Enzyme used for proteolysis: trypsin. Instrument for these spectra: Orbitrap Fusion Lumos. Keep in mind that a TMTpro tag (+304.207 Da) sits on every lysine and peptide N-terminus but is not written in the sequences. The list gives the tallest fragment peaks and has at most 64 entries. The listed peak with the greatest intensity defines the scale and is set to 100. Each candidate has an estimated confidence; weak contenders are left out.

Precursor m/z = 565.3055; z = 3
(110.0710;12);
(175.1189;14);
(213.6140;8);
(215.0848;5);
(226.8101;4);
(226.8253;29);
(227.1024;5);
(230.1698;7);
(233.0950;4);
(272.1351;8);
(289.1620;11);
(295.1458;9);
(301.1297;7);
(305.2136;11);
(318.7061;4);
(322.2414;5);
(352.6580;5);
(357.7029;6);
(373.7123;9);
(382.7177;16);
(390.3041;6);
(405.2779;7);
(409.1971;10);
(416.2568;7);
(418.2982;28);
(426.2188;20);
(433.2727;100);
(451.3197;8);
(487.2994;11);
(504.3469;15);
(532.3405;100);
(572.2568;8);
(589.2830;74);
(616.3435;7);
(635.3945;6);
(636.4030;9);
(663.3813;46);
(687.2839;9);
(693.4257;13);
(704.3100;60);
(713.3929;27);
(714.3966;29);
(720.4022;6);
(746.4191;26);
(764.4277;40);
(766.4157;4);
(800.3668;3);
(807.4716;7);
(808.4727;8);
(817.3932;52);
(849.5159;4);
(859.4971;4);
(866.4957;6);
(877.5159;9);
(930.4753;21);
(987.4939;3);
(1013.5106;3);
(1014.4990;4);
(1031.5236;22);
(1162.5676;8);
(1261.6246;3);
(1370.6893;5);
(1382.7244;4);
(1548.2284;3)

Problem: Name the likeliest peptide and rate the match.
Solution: QVMTLLDYHNR, probability 99%

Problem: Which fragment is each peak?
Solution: 532.3405 (b2), 433.2727 (b1), 589.2830 (y4), 704.3100 (y5), 817.3932 (y6), 663.3813 (b3), 764.4277 (b4), 746.4191 (b4-H2O), 1031.5236 (y8), 930.4753 (y7), 426.2188 (y3), 504.3469 (a2), 175.1189 (y1), 110.0710 (imm. H), 305.2136 (intact tag), 289.1620 (y2), 409.1971 (y6²⁺), 295.1458 (y4²⁺), 877.5159 (b5), 687.2839 (y5-NH3), 572.2568 (y4-NH3), 1162.5676 (y9), 272.1351 (y2-NH3), 213.6140 (y3²⁺), 405.2779 (a1), 301.1297 (int. YH), 215.0848 (int. MT-H2O), 352.6580 (y5²⁺), 859.4971 (b5-H2O), 233.0950 (int. MT), 1014.4990 (y8-NH3), 849.5159 (a5), 1013.5106 (y8-H2O), 800.3668 (y6-NH3), 1261.6246 (y10)
Probably co-isolated: LFAGNATPELAQR/3 at m/z 564.65, with 487.2994 (y4), 616.3435 (y5), 636.4030 (b3), 693.4257 (b4), 713.3929 (y6), 807.4716 (b5)